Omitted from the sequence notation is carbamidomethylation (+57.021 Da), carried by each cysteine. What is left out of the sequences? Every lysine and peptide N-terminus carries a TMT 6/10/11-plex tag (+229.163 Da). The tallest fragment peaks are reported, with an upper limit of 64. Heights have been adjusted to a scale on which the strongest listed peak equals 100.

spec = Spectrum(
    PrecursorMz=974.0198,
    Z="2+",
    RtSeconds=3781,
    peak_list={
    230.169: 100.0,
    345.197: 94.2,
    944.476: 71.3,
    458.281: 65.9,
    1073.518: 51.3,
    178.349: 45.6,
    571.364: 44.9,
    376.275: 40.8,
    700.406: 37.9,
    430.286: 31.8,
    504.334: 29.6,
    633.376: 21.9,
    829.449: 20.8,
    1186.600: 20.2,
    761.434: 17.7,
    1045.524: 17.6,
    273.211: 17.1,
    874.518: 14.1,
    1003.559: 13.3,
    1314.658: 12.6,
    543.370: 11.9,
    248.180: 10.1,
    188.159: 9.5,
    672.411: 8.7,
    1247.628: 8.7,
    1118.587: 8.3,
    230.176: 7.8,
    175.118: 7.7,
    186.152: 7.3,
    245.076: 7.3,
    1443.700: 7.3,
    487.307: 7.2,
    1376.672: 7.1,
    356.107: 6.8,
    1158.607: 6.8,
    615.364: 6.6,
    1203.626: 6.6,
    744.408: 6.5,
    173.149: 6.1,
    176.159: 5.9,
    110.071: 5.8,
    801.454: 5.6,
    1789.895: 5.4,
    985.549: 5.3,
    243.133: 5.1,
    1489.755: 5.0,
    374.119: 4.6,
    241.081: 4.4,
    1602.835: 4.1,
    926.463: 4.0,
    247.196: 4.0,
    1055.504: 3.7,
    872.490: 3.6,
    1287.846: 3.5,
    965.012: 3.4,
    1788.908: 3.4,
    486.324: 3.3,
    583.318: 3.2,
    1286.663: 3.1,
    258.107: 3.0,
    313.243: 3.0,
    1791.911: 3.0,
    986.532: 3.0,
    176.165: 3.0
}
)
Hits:
#1 DLLEEDELQEQK (99%)
Mods: only the fixed ones; Mass error: +0.0 ppm; Matched intensity: 84%; Bonds covered: 11 of 11; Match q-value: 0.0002; Precursor neutral mass: 1946.025 Da
Ions assigned:
intact tag	230.169
b1	345.197
b6	944.476
b2	458.281
b7	1073.518
b3	571.364
y1	376.275
b4	700.406
a2	430.286
y2	504.334
y3	633.376
b5	829.449
b8	1186.600
y4	761.434
a7	1045.524
y5	874.518
y6	1003.559
b9	1314.658
a3	543.370
a4	672.411
y8	1247.628
y7	1118.587
internal ED	245.076
b10	1443.700
y2-NH3	487.307
y9	1376.672
internal EED-H2O	356.107
a8	1158.607
y3-H2O	615.364
y4-NH3	744.408
a5	801.454
y6-H2O	985.549
internal LE	243.133
y10	1489.755
internal EED	374.119
y11	1602.835
b6-H2O	926.463
b7-H2O	1055.504
parent-H2O²⁺	965.012
y2-H2O	486.324
a9	1286.663
internal QE	258.107
y6-NH3	986.532

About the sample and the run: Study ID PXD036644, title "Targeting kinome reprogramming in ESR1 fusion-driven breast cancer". The study's record names Homo sapiens and Mus musculus. Experimental condition: material: patient-derived xenograft tumor; clinical group: ER-positive breast cancer; fraction: 04. The proteins underwent trypsin digestion. Instrument: LTQ Orbitrap (fragmentation by HCD).